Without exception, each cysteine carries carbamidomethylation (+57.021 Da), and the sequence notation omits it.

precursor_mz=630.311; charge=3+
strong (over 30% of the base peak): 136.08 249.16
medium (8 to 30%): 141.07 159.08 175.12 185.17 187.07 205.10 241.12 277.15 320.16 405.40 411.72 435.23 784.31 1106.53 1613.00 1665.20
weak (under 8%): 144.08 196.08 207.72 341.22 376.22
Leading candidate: GEFGVYLVSDGSSRPYR
Match probability: 90%
Modifications: none; Elemental formula: C84H125N23O27; Calculated monoisotopic mass: 1887.9115 Da; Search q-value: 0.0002; Protein's organism: Mus musculus
Explained peaks: 136.08 is immonium Y, 159.08 is a2, 175.12 is y1, 187.07 is b2, 205.10 is int(FG), 249.16 is int(YL-CO), 277.15 is int(YL), 320.16 is int(GVY), 376.22 is int(VYL), 411.72 is y7^2, 435.23 is y3, 1106.53 is b11-H2O

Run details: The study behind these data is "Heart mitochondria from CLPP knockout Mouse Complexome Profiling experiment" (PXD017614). The sample derives from Mus musculus. Conditions of this sample: material: heart mitochondria; extract: digitonin, BN-PAGE gel slices. Digestion: trypsin. Data were collected on Q Exactive. These are deconvoluted peaks, so an ion of higher charge, the precursor included, can appear at its 1+ m/z.